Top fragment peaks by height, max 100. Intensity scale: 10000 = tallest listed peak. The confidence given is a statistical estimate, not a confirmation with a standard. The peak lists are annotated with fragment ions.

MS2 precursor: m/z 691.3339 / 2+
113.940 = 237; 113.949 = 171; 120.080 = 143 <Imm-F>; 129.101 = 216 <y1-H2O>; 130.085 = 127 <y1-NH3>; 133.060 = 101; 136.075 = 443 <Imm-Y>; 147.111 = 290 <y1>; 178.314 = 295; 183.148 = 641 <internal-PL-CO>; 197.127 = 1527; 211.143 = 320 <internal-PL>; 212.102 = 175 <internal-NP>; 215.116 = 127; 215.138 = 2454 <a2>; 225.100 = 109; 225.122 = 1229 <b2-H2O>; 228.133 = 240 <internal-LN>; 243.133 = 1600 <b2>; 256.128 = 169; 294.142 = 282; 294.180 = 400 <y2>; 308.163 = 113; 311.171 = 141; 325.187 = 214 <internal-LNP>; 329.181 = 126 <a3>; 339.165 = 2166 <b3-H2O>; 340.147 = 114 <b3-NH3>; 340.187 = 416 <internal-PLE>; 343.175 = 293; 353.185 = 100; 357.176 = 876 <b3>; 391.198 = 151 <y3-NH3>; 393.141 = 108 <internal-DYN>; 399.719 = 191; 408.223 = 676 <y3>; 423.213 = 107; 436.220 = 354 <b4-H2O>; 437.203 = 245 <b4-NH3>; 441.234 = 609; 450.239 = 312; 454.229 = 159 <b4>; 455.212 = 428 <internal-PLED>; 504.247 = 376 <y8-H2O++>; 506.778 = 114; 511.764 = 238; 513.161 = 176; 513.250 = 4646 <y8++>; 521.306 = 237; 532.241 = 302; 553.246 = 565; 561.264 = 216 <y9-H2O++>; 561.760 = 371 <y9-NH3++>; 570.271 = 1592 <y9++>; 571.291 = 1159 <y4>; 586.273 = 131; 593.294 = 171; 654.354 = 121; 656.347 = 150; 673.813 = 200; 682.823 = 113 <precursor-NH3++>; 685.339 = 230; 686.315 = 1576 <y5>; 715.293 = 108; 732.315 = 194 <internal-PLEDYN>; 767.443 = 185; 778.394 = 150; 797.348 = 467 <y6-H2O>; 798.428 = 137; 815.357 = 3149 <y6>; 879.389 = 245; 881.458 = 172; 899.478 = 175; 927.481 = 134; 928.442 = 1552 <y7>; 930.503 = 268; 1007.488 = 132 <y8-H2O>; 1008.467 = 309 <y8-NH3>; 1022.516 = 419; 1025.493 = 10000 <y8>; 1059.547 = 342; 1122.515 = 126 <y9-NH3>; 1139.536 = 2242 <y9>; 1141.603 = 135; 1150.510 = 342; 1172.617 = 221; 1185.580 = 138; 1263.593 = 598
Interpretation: ELNPLEDYNFK (0.99)
Modified residues: none
Mass error: -2.1 ppm
Matched intensity: 79%
Backbone bonds with an ion: 9 of 10
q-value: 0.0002
Residues whose order the peaks leave open: E1-L2

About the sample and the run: Species listed for the study: Yarrowia lipolytica and Rhodotorula toruloides. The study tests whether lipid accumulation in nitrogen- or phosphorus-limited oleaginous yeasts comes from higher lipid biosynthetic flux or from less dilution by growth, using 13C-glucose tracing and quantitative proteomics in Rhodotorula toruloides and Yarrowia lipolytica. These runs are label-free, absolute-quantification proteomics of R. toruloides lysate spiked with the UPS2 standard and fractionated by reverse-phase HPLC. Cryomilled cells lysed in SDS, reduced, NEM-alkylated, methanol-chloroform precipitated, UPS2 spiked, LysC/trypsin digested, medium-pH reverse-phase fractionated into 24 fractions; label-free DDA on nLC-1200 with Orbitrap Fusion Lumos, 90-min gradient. Conditions of this sample: strain: IFO0880; material: cells; method: label-free data-dependent acquisition, Orbitrap Fusion Lumos. The digestion used trypsin. Fragmented by HCD.